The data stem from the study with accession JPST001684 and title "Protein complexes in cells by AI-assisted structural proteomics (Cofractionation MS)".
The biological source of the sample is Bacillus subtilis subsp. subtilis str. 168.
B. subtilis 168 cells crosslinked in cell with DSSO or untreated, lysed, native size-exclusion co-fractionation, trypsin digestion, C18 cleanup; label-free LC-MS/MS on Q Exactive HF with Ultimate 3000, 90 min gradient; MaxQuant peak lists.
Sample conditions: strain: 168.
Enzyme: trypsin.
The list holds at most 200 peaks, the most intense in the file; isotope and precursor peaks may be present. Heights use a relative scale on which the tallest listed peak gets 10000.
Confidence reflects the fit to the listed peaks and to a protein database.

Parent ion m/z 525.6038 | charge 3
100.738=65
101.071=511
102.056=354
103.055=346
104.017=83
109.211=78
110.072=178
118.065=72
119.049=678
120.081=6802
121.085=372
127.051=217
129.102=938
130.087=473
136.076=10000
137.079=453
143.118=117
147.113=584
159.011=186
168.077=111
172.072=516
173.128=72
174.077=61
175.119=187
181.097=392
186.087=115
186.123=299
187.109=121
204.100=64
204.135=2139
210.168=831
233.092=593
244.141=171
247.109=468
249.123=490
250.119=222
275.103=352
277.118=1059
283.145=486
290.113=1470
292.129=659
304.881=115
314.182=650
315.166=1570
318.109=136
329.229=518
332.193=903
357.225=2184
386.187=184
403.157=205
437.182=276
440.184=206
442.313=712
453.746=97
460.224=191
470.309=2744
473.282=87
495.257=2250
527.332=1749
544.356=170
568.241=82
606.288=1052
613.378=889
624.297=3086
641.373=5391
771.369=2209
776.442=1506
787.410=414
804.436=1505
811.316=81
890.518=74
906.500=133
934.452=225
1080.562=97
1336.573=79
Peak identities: 147.113 = y1, 204.135 = y2, 332.193 = y3, 495.257 = y4, 624.297 = y5, 771.369 = y6, 386.187 = y6(2+), 244.141 = b2, 357.225 = b3, 470.309 = b4, 527.332 = b5, 641.373 = b6, 804.436 = b7, 129.102 = y1-H2O, 130.087 = y1-NH3, 186.123 = y2-H2O, 187.109 = y2-NH3, 314.182 = y3-H2O, 315.166 = y3-NH3, 606.288 = y5-H2O, 787.410 = b7-NH3, 329.229 = a3, 442.313 = a4, 613.378 = a6, 776.442 = a7, 172.072 = int GN, 186.087 = int QG, 249.123 = int FE-CO, 277.118 = int FE, 292.129 = int YQ, 440.184 = int YFE, 568.241 = int FEYQ, 101.071 = imm(Q), 102.056 = imm(E), 120.081 = imm(F), 136.076 = imm(Y), 121.085 = imm(F) isotope, 137.079 = imm(Y) isotope
Peptide matches:
- RSLIGNYFEYQGK: 99%
Modified residues: none
Explained intensity: 86%
Cleavages seen: 11 of 12
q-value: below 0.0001
Order not shown by the fragments: R1-S2